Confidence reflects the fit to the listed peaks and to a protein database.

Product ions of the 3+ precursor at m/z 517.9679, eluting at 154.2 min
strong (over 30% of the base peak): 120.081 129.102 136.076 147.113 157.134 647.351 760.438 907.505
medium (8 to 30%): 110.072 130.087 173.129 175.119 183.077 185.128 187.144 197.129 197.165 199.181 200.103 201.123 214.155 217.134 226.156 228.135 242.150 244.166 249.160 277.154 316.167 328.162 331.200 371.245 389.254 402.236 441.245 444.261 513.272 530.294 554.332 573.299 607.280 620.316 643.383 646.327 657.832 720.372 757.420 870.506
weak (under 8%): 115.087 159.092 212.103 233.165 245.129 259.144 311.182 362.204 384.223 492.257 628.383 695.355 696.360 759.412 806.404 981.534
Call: AQQIIQLNIQASPK (high)
Observed mass: 1550.882 Da; Order taken from the database: A1-Q2
Peak labels: 129.102 (y(1)-H2O), 130.087 (y(1)-NH3), 147.113 (y(1)), 183.077 (b(2)-NH3), 200.103 (b(2)), 226.156 (y(2)-H2O), 244.166 (y(2)), 328.162 (b(3)), 331.200 (y(3)), 384.223 (y(4)-H2O), 402.236 (y(4)), 441.245 (b(4)), 513.272 (y(5)-NH3), 530.294 (y(5)), 554.332 (b(5)), 643.383 (y(6)), 757.420 (y(7)), 870.506 (y(8)), 981.534 (y(9)-NH3)

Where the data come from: Sample origin: Homo sapiens. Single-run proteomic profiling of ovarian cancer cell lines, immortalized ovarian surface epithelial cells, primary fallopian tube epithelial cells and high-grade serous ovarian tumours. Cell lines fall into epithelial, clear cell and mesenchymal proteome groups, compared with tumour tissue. Conditions of this sample: material: high-grade serous ovarian tumour tissue; clinical group: high-grade serous ovarian cancer. Protein digestion was performed with trypsin. Precursors were fragmented using HCD.